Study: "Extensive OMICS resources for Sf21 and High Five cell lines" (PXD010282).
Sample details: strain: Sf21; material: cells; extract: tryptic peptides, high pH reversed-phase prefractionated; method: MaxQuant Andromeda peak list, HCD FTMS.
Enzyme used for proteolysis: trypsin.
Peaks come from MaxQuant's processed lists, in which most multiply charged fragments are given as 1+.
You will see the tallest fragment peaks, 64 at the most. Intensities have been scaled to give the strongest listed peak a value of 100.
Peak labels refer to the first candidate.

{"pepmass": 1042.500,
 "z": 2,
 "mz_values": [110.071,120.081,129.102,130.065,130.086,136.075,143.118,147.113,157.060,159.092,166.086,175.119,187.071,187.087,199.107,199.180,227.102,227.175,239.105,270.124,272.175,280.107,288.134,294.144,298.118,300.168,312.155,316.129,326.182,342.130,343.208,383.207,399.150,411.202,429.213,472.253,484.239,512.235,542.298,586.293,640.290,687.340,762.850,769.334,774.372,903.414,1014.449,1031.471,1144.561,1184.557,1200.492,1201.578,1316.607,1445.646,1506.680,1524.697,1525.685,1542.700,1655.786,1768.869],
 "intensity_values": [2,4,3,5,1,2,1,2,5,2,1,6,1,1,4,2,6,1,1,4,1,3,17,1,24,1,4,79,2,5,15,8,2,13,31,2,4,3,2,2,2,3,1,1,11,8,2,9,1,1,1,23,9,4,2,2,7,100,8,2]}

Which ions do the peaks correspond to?
175.119 [y1+], 343.208 [y3+], 472.253 [y4+], 586.293 [y5+], 687.340 [y6+], 774.372 [y7+], 903.414 [y8+], 1031.471 [y9+], 1144.561 [y10+], 1201.578 [y11+], 1316.607 [y12+], 1445.646 [y13+], 1542.700 [y14+], 1655.786 [y15+], 1768.869 [y16+], 316.129 [b2+], 429.213 [b3+], 542.298 [b4+], 326.182 [y3-NH3+], 1014.449 [y9-NH3+], 1184.557 [y11-NH3+], 1524.697 [y14-H2O+], 1525.685 [y14-NH3+], 762.850 [y14-H2O++], 298.118 [b2-H2O+], 411.202 [b3-H2O+], 288.134 [a2+], 199.107 [int PE-CO], 199.180 [int II-CO], 227.102 [int PE], 227.175 [int II], 272.175 [int WI-CO], 300.168 [int WI], 342.130 [int PED], 399.150 [int PEDG], 512.235 [int PEDGL], 640.290 [int PEDGLQ], 159.092 [imm W]

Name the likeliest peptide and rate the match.
1. EWIIPEDGLQESTNEPAR - near certain